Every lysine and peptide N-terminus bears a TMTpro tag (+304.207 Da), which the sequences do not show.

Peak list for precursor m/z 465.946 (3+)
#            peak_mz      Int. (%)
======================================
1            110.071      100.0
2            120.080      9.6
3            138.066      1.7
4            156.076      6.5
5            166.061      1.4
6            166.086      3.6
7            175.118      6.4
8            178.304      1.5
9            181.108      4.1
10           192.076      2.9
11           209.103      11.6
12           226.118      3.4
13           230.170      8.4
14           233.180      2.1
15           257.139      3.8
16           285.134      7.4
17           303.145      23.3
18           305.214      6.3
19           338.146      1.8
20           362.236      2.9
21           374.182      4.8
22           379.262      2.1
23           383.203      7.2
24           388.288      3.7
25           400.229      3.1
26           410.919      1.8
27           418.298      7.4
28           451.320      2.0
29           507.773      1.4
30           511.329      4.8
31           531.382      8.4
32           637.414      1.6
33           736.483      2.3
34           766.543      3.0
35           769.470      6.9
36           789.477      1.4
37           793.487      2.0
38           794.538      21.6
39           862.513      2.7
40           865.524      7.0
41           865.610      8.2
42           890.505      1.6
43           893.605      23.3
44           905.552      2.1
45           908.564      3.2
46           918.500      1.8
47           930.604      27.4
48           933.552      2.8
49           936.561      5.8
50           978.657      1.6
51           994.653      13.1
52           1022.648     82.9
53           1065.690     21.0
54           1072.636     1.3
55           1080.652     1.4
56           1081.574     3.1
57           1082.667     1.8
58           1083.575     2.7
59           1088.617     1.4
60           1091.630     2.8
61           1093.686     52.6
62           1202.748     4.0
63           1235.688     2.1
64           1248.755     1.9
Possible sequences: {"GKVEAHF": "secure"}
Mods: only the fixed ones | Formula: C52[13C]14H104N12[15N]4O16 | Explained intensity: 70% | Backbone bonds with an ion: 6 of 6 | Source protein: Myosin-1 (Myh1, Q5SX40) | Neutral mass: 1394.816 Da | Order taken from the database: none
Marked peaks:
110.071,immonium H
1022.648,b4
1093.686,b5
893.605,b3
303.145,y2
794.538,b2
1065.690,a5
994.653,a4
209.103,internal AH
120.080,immonium F
865.610,a3
285.134,y2-H2O
305.214,whole tag
374.182,y3
181.108,internal AH-CO
166.086,y1
766.543,a2
362.236,b1
338.146,internal EAH

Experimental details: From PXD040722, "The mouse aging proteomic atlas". Sample source (organism): Mus musculus. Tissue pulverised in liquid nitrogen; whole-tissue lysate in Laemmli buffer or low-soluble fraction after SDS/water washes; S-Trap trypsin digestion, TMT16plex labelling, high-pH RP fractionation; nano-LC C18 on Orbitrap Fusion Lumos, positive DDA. The digestion used trypsin. Source instrument: Orbitrap Fusion Lumos.